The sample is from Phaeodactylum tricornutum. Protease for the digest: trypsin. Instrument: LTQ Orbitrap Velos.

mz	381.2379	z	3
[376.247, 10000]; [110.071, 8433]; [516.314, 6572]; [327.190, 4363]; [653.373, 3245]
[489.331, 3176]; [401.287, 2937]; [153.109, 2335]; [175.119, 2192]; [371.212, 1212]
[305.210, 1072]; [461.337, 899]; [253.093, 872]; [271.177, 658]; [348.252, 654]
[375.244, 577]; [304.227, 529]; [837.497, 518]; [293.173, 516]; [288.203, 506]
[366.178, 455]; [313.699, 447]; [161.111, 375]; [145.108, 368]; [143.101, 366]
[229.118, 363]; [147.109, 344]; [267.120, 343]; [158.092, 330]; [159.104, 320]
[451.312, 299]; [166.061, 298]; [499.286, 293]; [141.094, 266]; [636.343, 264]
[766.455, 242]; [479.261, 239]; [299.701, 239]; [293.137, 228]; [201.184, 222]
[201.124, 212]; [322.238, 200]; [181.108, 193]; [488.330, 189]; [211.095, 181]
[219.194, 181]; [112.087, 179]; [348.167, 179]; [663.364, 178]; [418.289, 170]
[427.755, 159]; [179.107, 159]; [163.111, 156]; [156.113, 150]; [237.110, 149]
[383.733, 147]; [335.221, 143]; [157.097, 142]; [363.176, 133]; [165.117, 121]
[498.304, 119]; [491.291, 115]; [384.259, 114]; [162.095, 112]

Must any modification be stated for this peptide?
Yes - an iTRAQ 8-plex tag on the N-terminus.

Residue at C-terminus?
Arginine, R.

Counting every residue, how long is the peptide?
It has 7 residues.

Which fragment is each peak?
175.12 → y1+ +R
288.20 → y2+ +L
401.29 → y3+ +L
516.31 → y4+ +D
653.37 → y5+ +H
327.19 → y5++
766.46 → y6+ +I
383.73 → y6++
376.25 → b1+ +(+304.21)-A
489.33 → b2+ +I
313.70 → b3++ +H
371.21 → b4++ +D
427.76 → b5++ +L
158.09 → y1-NH3+
271.18 → y2-NH3+
384.26 → y3-NH3+
498.30 → y4-H2O+
499.29 → y4-NH3+
636.34 → y5-NH3+
348.25 → a1+
461.34 → a2+
201.12 → internal DL-CO
229.12 → internal DL
253.09 → internal HD
366.18 → internal IHD
479.26 → internal IHDL
110.07 → imm(H)
112.09 → imm(R-NH3)
305.21 → cleaved tag

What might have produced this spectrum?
{"(+304.21)-AIHDLLR": "99%"}

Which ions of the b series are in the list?
b1, b2, b3, b4 and b5.